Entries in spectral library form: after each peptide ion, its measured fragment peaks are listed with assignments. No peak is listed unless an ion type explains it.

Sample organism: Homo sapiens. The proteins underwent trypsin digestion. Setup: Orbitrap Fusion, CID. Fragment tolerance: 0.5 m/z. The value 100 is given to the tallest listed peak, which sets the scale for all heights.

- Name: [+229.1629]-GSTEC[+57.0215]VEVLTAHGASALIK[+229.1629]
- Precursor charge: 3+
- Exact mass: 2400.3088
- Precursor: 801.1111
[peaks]
376.28 40% "y1"
489.43 39% "y2"
513.35 26% "y8++"
602.42 33% "y3"
673.47 38% "y4"
736.44 26% "a5"
757.57 29% "b12++"
760.60 46% "y5"
761.51 24% "y5 iso1"
821.62 73% "b14++"
831.59 52% "y6"
855.97 41% "b15-H2O++"
888.63 100% "y7"
889.59 25% "y7 iso1"
900.38 30% "b16++"
957.26 78% "b17++"
992.52 54% "b7"
1013.73 52% "b18++"
1025.65 52% "y8"
1096.87 24% "y9"
Probability correct: 0.99

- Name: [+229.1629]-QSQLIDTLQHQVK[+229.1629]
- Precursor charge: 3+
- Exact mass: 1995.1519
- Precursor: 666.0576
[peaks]
370.91 12% "y4++"
376.30 23% "y1"
475.39 32% "y2"
476.33 10% "y2 iso1"
541.78 16% "y7++"
586.49 16% "y3-NH3"
603.39 76% "y3"
604.41 25% "y3 iso1"
660.12 19% "parent-H2O+++"
686.39 21% "b4"
697.09 100% "b10++"
740.48 21% "y4"
741.43 13% "y4 iso1"
761.36 34% "b11++"
799.45 14% "b5"
811.24 20% "b12++ or y12-H2O++"
914.54 25% "b6"
915.57 13% "b6 iso1"
1256.71 17% "b9"
Probability correct: 0.99

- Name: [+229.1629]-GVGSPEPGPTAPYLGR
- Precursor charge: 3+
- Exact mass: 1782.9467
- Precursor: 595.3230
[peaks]
438.01 8% "y8++"
455.88 4% "b8++"
505.89 11% "y10-H2O++"
515.01 100% "y10++"
530.31 4% "b4"
531.30 2% "b4 iso1"
589.43 2% "parent-H2O+++"
605.35 6% "y5"
606.35 2% "y5 iso1"
756.46 49% "b6"
757.44 19% "b6 iso1"
874.57 3% "y8"
910.50 4% "b8"
911.51 1% "b8 iso1"
1028.59 2% "y10"
1029.60 1% "y10 iso1"
Probability correct: 0.99

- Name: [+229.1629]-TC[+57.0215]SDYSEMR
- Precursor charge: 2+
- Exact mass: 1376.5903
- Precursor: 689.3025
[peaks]
289.20 16% "y2-NH3"
306.16 98% "y2"
331.25 11% "b1"
550.32 10% "a3"
578.24 11% "b3"
667.21 25% "y5-H2O"
668.25 28% "y5-NH3"
675.20 13% "b4-H2O"
680.45 73% "parent-H2O++"
685.25 28% "y5"
693.24 16% "b4"
856.36 18% "b5"
943.37 11% "b6"
1047.41 10% "y8"
1054.46 15% "b7-H2O"
1072.47 100% "b7"
1073.48 40% "b7 iso1"
1203.48 23% "b8"
1204.50 11% "b8 iso1"
Probability correct: 0.99